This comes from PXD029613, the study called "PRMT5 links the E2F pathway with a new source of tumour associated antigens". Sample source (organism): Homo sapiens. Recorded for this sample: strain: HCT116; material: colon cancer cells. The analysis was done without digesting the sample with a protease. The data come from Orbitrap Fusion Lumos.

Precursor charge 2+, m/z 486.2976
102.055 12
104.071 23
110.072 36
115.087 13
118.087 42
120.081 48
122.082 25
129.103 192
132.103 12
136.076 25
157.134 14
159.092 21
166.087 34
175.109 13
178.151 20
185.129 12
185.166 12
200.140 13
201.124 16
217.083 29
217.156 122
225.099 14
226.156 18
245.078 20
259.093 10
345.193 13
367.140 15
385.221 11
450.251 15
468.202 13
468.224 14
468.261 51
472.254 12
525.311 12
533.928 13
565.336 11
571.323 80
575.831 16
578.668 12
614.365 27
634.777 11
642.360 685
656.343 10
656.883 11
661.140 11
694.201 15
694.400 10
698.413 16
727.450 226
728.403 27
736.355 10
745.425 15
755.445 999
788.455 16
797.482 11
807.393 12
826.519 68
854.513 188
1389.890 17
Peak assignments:
y1 +V: 118.087
y2 +V: 217.156
b3 +RLD: 385.221
b4 +S: 472.254
b5 +V: 571.323
b6 +A: 642.360
b7 +I: 755.445
b8 +V: 854.513
y8-H2O: 797.482
a6: 614.365
a7: 727.450
a8: 826.519
int. AI-CO: 157.134
int. AI: 185.129
Candidate peptides:
  RLDSVAIVV (high, 98%)
Modified residues: none
Chemical formula: C43H78N12O13
Share of listed intensity explained: 72%
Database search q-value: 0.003